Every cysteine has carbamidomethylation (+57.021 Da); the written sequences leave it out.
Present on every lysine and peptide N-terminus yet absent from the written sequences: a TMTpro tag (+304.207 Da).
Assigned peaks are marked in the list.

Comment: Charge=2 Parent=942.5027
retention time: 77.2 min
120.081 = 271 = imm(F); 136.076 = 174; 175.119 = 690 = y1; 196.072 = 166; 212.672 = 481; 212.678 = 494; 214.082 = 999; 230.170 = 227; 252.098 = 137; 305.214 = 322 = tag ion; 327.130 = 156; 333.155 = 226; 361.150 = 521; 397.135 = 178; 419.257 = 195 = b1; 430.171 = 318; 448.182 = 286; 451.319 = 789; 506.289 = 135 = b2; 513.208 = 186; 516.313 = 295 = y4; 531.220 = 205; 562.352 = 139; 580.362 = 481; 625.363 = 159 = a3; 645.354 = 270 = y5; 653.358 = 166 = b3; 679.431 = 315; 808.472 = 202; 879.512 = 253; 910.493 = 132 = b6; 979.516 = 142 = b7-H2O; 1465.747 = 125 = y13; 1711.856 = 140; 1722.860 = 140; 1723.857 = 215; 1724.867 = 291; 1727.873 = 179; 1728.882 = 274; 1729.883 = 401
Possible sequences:
- NSFSGLSIEEIVER | very strong
Precursor mass error: -2.8 ppm | Bonds covered: 7 of 13 | Neutral mass: 1882.991 Da | Residues the ladder does not order: S4-L6, S7-E9, I11-E13

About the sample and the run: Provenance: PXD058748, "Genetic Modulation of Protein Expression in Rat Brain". The sample analysed here came from Rattus norvegicus. Conditions of this sample: material: whole brain. The enzyme used for digestion was trypsin. Fragmentation was carried out by HCD, with Orbitrap Fusion as the instrument.